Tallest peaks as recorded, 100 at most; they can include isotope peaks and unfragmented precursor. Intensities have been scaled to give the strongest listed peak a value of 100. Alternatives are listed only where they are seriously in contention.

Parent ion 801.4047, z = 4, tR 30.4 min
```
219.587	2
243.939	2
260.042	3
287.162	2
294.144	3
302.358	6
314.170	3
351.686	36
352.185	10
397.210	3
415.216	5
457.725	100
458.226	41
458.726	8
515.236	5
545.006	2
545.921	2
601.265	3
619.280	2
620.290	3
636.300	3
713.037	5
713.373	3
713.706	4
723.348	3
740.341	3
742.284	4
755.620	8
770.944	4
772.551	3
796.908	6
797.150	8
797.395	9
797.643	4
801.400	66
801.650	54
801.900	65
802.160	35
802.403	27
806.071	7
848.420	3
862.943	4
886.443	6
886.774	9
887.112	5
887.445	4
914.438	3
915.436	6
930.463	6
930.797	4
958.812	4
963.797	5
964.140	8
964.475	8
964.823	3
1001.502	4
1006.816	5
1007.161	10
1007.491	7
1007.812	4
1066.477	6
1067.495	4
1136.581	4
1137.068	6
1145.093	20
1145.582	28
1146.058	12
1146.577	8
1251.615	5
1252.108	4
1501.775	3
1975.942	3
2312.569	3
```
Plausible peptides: {"ALETMNKYDLSGRPLNIKEDPDGENARR": "strong"}
Modifications: none; Monoisotopic mass: 3201.5837 Da; Mass error: +1.9 ppm; Explained intensity: 67%; Cleavages seen: 9 of 27; Taxon: Homo sapiens
Matched peaks: b3 at 314.170, y6(2+) at 351.686, y6(2+) M+1 at 352.185, b4-H2O at 397.210, b4 at 415.216, y8(2+) at 457.725, y8(2+) M+1 at 458.226, y8(2+) M+2 at 458.726, y9(2+) at 515.236, y19(3+) at 713.037, y19(3+) M+1 at 713.373, y19(3+) M+2 at 713.706, prec-H2O(4+) at 796.908, prec-NH3(4+) at 797.150, prec-NH3(4+) M+1 at 797.395, prec-NH3(4+) M+2 at 797.643, prec(4+) at 801.400, prec(4+) M+1 at 801.650, prec(4+) M+2 at 801.900, y22(3+) at 848.420, y23(3+) at 886.443, y23(3+) M+1 at 886.774, y23(3+) M+2 at 887.112, y23(3+) M+3 at 887.445, y8 at 914.438, y25(3+) at 963.797, y25(3+) M+1 at 964.140, y25(3+) M+2 at 964.475, y26(3+) at 1006.816, b9 at 1066.477, b20-NH3(2+) at 1136.581, b20(2+) at 1145.093

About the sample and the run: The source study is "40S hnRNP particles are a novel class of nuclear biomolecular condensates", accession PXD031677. The sample derives from Homo sapiens. Proteolysis: trypsin.